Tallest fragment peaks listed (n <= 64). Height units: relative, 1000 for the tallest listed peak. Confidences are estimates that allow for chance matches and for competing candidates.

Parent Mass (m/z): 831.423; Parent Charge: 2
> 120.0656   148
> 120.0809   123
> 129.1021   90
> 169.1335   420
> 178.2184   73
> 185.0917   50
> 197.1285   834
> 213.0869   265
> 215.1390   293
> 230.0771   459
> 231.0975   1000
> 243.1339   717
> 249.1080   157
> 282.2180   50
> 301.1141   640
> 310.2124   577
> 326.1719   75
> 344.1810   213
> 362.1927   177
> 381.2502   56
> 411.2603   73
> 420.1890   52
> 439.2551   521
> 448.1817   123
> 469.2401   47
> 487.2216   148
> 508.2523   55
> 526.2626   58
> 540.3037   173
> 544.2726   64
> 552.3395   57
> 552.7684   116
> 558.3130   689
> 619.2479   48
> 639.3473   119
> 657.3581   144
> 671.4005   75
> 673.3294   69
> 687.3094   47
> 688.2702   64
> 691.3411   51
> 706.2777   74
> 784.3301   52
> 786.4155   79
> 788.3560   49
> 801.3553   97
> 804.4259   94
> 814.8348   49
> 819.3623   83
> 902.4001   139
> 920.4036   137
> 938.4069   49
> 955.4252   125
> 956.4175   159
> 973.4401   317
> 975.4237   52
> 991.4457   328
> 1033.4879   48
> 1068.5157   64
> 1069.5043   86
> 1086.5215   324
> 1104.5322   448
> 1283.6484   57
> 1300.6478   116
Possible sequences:
1. NDAFGGGSLTALPVIET: confident
PTMs: none; Share of listed intensity explained: 79%; Bonds covered: 12 of 16; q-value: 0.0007; Protein match: ATP synthase F(1) complex subunit alpha, mitochondrial (ATP5F1A, P25705); Residues: 356-372; Protein's organism: Homo sapiens; Stretches of unproven order: N1-D2, P13-V14
Annotation: 120.0656 is y1; 249.1080 is y2; 362.1927 is y3; 558.3130 is y5; 671.4005 is y6; 230.0771 is b2; 301.1141 is b3; 448.1817 is b4; 619.2479 is b7; 706.2777 is b8; 819.3623 is b9; 920.4036 is b10; 991.4457 is b11; 1104.5322 is b12; 1300.6478 is b14; 231.0975 is y2-H2O; 344.1810 is y3-H2O; 540.3037 is y5-H2O; 688.2702 is b8-H2O; 801.3553 is b9-H2O; 902.4001 is b10-H2O; 973.4401 is b11-H2O; 1086.5215 is b12-H2O; 420.1890 is a4; 169.1335 is int(PV-CO); 197.1285 is int(PV); 215.1390 is int(LT); 243.1339 is int(IE); 310.2124 is int(LPV); 381.2502 is int(ALPV); 439.2551 is int(PVIE); 120.0809 is immonium F

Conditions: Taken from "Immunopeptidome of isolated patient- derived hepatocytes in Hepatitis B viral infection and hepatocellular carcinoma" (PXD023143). The biological material was derived from Homo sapiens. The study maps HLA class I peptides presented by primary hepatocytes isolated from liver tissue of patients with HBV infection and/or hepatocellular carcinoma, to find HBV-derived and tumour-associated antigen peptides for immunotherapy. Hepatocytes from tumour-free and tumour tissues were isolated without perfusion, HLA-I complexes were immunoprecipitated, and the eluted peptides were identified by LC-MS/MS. The sample: extract: HLA-I bound peptides (immunoprecipitation). Keep in mind that nobody digested this sample with a protease before measuring it. The instrument was Orbitrap Fusion Lumos, and the fragmentation method was HCD.